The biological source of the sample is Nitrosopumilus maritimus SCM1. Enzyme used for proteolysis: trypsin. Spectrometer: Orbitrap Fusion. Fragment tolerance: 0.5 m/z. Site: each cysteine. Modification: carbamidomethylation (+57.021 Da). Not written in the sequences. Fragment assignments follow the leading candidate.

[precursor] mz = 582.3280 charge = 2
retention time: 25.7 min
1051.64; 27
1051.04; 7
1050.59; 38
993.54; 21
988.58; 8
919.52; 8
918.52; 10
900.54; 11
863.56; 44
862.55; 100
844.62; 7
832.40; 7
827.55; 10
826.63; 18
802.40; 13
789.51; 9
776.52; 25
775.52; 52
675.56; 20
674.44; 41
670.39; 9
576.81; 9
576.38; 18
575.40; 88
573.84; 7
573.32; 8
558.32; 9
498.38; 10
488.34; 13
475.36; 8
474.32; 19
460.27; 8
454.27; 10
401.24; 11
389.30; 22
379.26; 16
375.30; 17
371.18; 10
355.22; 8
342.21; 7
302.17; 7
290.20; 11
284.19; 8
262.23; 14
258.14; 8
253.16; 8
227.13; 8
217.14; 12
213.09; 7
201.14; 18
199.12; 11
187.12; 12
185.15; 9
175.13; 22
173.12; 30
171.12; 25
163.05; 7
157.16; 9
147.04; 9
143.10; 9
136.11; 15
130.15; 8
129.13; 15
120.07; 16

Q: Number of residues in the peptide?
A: 11 residues long.

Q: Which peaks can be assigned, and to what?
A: 143.10 [a2], 157.16 [y1-18], 171.12 [b2], 175.13 [y1], 262.23 [y2], 284.19 [b3-18], 302.17 [b3], 371.18 [b4-18], 375.30 [y3], 389.30 [b4], 474.32 [y4], 475.36 [y4 iso1], 558.32 [y5-17], 573.32 [parent-18^2+], 575.40 [y5], 576.38 [y5 iso1], 674.44 [y6], 675.56 [y6 iso1], 775.52 [y7], 776.52 [y7 iso1], 789.51 [b8], 844.62 [y8-18], 862.55 [y8], 863.56 [y8 iso1], 993.54 [y9], 1050.59 [y10]

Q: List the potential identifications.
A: LGMSTVTVLSR (confidence 0.99)

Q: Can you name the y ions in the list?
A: y1, y2, y3, y4, y5, y6, y7, y8, y9 and y10.

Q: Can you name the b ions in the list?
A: b2, b3, b4 and b8.

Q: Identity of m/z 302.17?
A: m/z 302.17 is assigned as b3, that is, the first 3 residues (LGM), charge 1+.

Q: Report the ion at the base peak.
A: What appears at m/z 862.55 is y8, namely the last 8 residues (STVTVLSR), charge 1+.